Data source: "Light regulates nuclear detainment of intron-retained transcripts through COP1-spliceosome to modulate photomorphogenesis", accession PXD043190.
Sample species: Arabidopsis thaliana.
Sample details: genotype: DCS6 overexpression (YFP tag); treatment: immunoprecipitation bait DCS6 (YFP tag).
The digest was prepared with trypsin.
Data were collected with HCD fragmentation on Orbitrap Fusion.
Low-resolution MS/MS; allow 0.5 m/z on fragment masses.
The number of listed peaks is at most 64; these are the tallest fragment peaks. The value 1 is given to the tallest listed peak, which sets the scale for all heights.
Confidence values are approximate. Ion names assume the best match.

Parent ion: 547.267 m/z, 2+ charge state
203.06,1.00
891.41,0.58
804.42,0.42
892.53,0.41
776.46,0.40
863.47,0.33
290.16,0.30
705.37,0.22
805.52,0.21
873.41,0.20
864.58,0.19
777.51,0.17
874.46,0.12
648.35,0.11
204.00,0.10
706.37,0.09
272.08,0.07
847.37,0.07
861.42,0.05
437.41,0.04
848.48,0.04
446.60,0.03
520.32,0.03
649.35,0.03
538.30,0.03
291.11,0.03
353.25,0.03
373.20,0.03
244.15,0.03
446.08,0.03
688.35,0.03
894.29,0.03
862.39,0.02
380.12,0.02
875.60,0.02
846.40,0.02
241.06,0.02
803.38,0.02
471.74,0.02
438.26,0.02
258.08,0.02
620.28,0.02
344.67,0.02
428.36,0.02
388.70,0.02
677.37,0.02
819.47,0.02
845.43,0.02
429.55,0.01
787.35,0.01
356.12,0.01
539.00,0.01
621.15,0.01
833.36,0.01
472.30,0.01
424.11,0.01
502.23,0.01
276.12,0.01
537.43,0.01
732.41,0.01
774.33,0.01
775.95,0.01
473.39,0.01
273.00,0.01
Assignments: 203.06 y(2), 290.16 y(3), 373.20 b(3), 520.32 b(4), 648.35 b(5), 705.37 b(6), 804.42 b(7), 891.41 b(8), 272.08 y(3)-18, 241.06 b(2)-17, 688.35 b(6)-17, 873.41 b(8)-18, 776.46 a(7), 863.47 a(8), 538.30 precursor-18(2+), 649.35 b(5) 13C, 706.37 b(6) 13C, 805.52 b(7) 13C, 892.53 b(8) 13C
Top candidate: TRDFQGVSPS (prob. 99%)
Modified residues: none | Calculated monoisotopic mass: 1092.5200 Da | Share of listed intensity explained: 75% | Backbone bonds with an ion: 6 of 9 | From protein: Large ribosomal subunit protein uL5c (RPL5, O04603) | Neutral mass: 1092.519 Da | Order not shown by the fragments: T1-D3, P9-S10